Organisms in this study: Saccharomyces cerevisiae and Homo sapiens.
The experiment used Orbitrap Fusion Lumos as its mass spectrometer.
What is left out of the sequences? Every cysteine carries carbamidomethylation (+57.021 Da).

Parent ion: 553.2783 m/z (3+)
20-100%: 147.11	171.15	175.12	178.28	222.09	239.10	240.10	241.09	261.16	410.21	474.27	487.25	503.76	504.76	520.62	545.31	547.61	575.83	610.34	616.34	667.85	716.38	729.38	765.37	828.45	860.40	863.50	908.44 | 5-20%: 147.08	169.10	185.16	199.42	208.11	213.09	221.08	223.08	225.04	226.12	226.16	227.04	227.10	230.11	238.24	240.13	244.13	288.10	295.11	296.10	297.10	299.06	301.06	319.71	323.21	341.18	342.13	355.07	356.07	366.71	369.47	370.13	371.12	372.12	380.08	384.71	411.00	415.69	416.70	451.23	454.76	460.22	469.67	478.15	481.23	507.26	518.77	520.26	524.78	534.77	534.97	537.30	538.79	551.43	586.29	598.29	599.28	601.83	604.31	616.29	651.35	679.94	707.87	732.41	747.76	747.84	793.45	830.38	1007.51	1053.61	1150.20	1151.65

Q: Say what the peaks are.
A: [(147.11, "y1"), (213.09, "internal PD"), (226.16, "b2"), (227.10, "internal EP"), (244.13, "y4++"), (261.16, "y2"), (323.21, "internal PPK"), (341.18, "b3"), (366.71, "b7-H3PO4++"), (380.08, "internal PDS[Phospho]"), (410.21, "b4-H3PO4"), (415.69, "b7++"), (487.25, "y4"), (507.26, "b5-H3PO4"), (520.62, "parent-H3PO4+++"), (537.30, "b10-H3PO4++"), (547.61, "parent-NH3+++"), (575.83, "y10++"), (586.29, "b10++"), (598.29, "y5-H2O"), (599.28, "y5-H2O iso1"), (604.31, "b6-H3PO4"), (610.34, "y11-H3PO4++"), (616.29, "y5"), (667.85, "y12-H3PO4++"), (716.38, "y13-H3PO4++"), (729.38, "y6"), (732.41, "b7-H3PO4"), (765.37, "y13++"), (828.45, "y7"), (830.38, "b7"), (1053.61, "y9")]

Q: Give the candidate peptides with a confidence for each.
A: KPDS[Phospho]PPKVLEPENK
Estimated probability: 99%

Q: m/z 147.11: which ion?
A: At m/z 147.11 the ion is y1, which denotes the last residue (K), charge 1+.